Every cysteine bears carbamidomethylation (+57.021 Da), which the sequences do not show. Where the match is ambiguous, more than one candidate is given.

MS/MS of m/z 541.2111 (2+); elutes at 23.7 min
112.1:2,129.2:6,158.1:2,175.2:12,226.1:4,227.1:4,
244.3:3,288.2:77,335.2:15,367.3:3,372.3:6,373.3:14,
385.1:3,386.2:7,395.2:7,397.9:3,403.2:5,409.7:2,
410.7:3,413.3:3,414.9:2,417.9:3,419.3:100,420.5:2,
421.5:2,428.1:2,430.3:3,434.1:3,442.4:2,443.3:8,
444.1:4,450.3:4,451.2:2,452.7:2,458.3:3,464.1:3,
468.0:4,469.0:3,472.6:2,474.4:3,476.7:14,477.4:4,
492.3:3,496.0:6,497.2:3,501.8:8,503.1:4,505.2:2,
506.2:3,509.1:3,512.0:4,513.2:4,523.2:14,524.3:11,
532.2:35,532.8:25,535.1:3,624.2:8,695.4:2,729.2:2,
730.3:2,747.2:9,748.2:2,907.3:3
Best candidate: EDGRCECR
Assignment confidence: 99%
Calculated mass: 1080.4077 Da; Error: -0.0 ppm; Intensity explained: 41%; Protein's organism: Mus musculus
Ion assignments:
112.1:2 <none>,129.2:6 <none>,158.1:2 <y1-NH3>,175.2:12 <y1>,226.1:4 <none>,227.1:4 <b2-H2O>,
244.3:3 <none>,288.2:77 <none>,335.2:15 <y2>,367.3:3 <none>,372.3:6 <none>,373.3:14 <none>,
385.1:3 <none>,386.2:7 <none>,395.2:7 <none>,397.9:3 <none>,403.2:5 <none>,409.7:2 <none>,
410.7:3 <none>,413.3:3 <none>,414.9:2 <none>,417.9:3 <none>,419.3:100 <y6++>,420.5:2 <none>,
421.5:2 <none>,428.1:2 <none>,430.3:3 <none>,434.1:3 <none>,442.4:2 <none>,443.3:8 <none>,
444.1:4 <none>,450.3:4 <none>,451.2:2 <none>,452.7:2 <none>,458.3:3 <b4>,464.1:3 <y3>,
468.0:4 <none>,469.0:3 <none>,472.6:2 <none>,474.4:3 <none>,476.7:14 <y7++>,477.4:4 <none>,
492.3:3 <none>,496.0:6 <none>,497.2:3 <none>,501.8:8 <none>,503.1:4 <none>,505.2:2 <none>,
506.2:3 <none>,509.1:3 <none>,512.0:4 <none>,513.2:4 <none>,523.2:14 <none>,524.3:11 <none>,
532.2:35 <precursor-H2O++>,532.8:25 <none>,535.1:3 <none>,624.2:8 <y4>,695.4:2 <none>,729.2:2 <none>,
730.3:2 <none>,747.2:9 <b6>,748.2:2 <b6 iso1>,907.3:3 <b7>

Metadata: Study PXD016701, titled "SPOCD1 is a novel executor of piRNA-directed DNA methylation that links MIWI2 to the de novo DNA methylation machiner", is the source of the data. Derived from Mus musculus. Recorded for this sample: material: foetal testis; time: embryonic day 16.5; genotype: Spocd1 HA-tagged (Spocd1HA/+); treatment: benzonase; extract: anti-HA immunoprecipitation. The proteins were cleaved with trypsin. These are HCD spectra acquired on Orbitrap Fusion Lumos. Low-resolution MS/MS; allow 0.5 m/z on fragment masses.